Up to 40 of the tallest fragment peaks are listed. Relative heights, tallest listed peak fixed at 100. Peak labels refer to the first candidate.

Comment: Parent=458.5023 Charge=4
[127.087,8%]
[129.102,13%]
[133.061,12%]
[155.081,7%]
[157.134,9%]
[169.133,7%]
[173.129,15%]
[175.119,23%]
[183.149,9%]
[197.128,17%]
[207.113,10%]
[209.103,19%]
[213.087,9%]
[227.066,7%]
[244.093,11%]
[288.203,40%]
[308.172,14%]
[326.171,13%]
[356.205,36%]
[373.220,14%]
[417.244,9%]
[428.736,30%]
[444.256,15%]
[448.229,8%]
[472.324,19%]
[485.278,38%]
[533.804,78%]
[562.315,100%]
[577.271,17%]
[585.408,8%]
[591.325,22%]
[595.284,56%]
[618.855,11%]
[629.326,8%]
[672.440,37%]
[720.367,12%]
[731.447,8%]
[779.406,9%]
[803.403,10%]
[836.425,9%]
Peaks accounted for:
  127.087 internal GP-CO
  155.081 internal GP
  175.119 y1
  209.103 b2
  213.087 internal PD
  288.203 y2
  308.172 b3
  356.205 y9 3+
  417.244 y3
  428.736 y7 2+
  448.229 b5-H2O
  485.278 y8 2+
  533.804 y9 2+
  562.315 y10 2+
  577.271 b6-H2O
  595.284 b6
  618.855 y11 2+
  629.326 y5
Possible peptides: {"AHVGTEIGPIARPDEIR": "99%"}
Mods: none
Calculated mass: 1829.9748 Da
Error: +2.9 ppm
Explained intensity: 64%
Bonds covered: 11 of 16
Observed mass: 1829.980 Da

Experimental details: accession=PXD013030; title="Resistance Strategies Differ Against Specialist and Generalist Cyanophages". Sample conditions: organism: Synechococcus; treatment: cyanophage infection. Proteins were subjected to digestion with trypsin. Fragment spectra were generated by HCD and measured on Q Exactive.